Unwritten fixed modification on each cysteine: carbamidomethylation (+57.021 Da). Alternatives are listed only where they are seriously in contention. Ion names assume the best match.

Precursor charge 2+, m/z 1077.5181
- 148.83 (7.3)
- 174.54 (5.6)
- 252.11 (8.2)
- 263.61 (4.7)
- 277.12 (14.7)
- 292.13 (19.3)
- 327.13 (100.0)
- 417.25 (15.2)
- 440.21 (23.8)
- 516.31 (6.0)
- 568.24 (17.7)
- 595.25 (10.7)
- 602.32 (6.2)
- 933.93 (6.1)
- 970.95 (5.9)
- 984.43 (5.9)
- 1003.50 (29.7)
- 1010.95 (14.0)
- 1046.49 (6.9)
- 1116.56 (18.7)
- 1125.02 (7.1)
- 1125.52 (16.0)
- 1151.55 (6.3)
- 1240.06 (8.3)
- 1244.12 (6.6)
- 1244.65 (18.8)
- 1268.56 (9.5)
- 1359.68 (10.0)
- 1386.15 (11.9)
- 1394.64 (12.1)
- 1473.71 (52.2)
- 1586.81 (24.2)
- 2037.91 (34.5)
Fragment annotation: 277.12 b2 | 417.25 y3 | 516.31 y4 | 568.24 b4 | 1003.50 y8 | 1151.55 b9 | 1244.65 y10 | 1359.68 y11 | 1473.71 y12 | 1586.81 y13
Sequence: EFYQINDQLTEEQVIER
Confidence: firm
Calculated mass: 2153.0277 Da; Mass error: -2.8 ppm; Bond coverage: 8 of 16; Precursor neutral mass: 2153.022 Da

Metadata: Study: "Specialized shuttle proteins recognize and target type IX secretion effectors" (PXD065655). The sample was prepared from Flavobacterium johnsoniae. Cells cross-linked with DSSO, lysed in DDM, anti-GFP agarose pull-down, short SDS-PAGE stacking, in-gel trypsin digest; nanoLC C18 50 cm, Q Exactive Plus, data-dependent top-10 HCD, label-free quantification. Recorded for this sample: strain: CJ1827 (streptomycin-resistant derivative of ATCC 17061); material: cell lysate; medium: Casitone Yeast Extract (CYE); extract: anti-GFP co-immunoprecipitation after DSSO cross-linking. Protease for the digest: trypsin. Run on Q Exactive Plus. The software merged each recognised isotope cluster into one peak at charge 1.